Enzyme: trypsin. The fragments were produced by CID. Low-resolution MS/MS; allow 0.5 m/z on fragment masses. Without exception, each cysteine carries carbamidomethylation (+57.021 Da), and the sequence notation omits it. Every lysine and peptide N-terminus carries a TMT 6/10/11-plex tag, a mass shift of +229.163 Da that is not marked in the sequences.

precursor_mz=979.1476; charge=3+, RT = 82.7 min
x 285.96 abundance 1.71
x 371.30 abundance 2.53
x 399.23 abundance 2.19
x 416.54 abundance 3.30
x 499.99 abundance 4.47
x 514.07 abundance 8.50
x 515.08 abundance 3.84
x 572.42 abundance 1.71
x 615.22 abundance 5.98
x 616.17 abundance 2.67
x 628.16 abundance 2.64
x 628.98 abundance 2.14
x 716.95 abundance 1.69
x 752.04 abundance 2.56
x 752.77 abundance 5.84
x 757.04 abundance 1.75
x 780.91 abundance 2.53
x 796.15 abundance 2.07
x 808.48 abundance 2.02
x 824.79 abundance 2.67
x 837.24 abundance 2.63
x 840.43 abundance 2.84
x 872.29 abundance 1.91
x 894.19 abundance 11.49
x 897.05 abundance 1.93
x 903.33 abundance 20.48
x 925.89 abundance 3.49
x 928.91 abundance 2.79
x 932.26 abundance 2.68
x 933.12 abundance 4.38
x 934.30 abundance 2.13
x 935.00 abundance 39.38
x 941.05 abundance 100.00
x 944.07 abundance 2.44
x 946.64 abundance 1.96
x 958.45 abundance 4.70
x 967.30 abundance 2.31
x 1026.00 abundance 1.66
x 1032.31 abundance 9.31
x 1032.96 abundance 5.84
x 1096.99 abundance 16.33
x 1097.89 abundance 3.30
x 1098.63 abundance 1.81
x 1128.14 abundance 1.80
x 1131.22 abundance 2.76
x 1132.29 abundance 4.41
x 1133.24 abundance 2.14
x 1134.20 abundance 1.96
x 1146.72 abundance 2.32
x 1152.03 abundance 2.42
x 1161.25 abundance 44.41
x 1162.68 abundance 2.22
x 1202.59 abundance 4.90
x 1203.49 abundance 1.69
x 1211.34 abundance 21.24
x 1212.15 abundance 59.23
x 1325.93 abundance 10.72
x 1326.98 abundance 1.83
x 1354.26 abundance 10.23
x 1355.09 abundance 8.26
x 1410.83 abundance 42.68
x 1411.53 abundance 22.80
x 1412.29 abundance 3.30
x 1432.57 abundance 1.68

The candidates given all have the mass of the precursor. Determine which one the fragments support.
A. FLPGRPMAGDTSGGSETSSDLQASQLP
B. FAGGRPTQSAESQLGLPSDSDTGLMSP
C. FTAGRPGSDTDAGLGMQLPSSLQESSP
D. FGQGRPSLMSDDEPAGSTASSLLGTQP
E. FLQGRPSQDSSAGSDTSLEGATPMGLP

Result: E, FLQGRPSQDSSAGSDTSLEGATPMGLP. How many b and y ions match? 8 for A, 3 for B, 2 for C, 7 for D and 21 for E.

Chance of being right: 0.99
Peak annotations: y5 (514.07) | y6 (615.22) | y23++ (1131.22) | b13++ (780.91) | b18++ (1032.31) | b19++ (1096.99) | b21++ (1161.25) | b22++ (1211.34) | b24++ (1325.93) | b25++ (1354.26) | b26++ (1410.83) | y4-H2O (399.23) | b21-H2O++ (1152.03) | b22-H2O++ (1202.59) | y5 M+1 (515.08) | y6 M+1 (616.17)